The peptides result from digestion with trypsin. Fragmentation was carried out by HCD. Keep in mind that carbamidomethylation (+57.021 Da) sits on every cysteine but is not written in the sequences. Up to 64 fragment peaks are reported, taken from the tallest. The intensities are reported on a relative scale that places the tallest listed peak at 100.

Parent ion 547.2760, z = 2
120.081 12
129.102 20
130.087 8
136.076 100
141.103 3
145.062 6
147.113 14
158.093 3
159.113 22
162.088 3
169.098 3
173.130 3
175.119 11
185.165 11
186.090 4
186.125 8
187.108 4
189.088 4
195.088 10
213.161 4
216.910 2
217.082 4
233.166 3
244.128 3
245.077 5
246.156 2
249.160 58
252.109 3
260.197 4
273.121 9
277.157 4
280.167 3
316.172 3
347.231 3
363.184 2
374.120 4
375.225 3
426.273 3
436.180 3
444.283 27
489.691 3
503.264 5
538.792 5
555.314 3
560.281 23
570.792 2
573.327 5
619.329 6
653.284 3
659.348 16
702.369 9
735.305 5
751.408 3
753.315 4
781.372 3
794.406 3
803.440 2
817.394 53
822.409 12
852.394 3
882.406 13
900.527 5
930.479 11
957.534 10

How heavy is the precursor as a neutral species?
The m/z less the proton mass (1.00728), all multiplied by 2, is 1092.537 Da.

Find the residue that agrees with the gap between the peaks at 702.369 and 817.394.
It works out to 115.025, which fits aspartate (D) (residue mass 115.027).

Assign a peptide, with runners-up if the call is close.
YIDEEPSLK, very high

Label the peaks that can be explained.
129.102 -> y1-H2O; 130.087 -> y1-NH3; 136.076 -> immonium Y; 147.113 -> y1; 217.082 -> internal DE-CO; 245.077 -> internal DE; 249.160 -> a2; 260.197 -> y2; 277.157 -> b2; 347.231 -> y3; 374.120 -> internal DEE; 426.273 -> y4-H2O; 444.283 -> y4; 555.314 -> y5-H2O; 573.327 -> y5; 702.369 -> y6; 817.394 -> y7; 930.479 -> y8

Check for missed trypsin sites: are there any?
Zero missed sites.